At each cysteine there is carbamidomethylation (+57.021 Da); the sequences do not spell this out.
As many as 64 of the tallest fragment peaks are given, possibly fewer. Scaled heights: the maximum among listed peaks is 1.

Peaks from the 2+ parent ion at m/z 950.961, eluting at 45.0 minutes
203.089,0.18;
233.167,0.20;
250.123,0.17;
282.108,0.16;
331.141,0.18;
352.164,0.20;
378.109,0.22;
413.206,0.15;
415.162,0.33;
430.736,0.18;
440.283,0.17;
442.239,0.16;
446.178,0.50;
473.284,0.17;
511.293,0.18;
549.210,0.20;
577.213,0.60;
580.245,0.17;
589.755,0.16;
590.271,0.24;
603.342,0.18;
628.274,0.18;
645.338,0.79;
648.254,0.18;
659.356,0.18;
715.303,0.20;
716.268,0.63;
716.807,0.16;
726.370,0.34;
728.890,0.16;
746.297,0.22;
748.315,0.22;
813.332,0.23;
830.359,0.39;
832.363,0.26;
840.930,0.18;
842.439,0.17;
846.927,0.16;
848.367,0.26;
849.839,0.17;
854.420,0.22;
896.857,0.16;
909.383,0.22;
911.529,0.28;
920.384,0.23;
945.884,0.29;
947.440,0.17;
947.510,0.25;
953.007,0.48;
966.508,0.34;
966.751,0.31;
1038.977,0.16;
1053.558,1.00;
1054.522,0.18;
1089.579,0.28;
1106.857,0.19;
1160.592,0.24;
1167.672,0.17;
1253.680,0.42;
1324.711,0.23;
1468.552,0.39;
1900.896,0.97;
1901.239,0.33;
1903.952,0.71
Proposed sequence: MAQDMASIPVEALSFYK (prob. 90%)
Modified residues: none; Monoisotopic mass: 1899.9111 Da; Backbone bonds with an ion: 6 of 16; Species: Caulobacter vibrioides
Fragment matches: [(1053.558, "y9+"), (1253.680, "y11+"), (1324.711, "y12+"), (203.089, "b2+"), (331.141, "b3+"), (446.178, "b4+"), (577.213, "b5+"), (648.254, "b6+"), (848.367, "b8+"), (840.930, "y15-H2O++"), (830.359, "b8-H2O+")]

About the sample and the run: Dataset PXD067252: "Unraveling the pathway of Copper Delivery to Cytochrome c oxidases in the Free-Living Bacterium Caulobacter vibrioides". Sample organism: Caulobacter vibrioides NA1000. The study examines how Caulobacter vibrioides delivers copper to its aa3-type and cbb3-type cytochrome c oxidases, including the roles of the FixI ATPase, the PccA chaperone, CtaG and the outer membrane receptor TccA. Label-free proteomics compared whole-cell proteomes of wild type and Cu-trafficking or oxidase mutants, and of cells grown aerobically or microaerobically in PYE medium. Conditions of this sample: strain: NA1000; material: whole cells. Enzymatic digestion was performed using trypsin. Analysis was carried out on timsTOF Pro.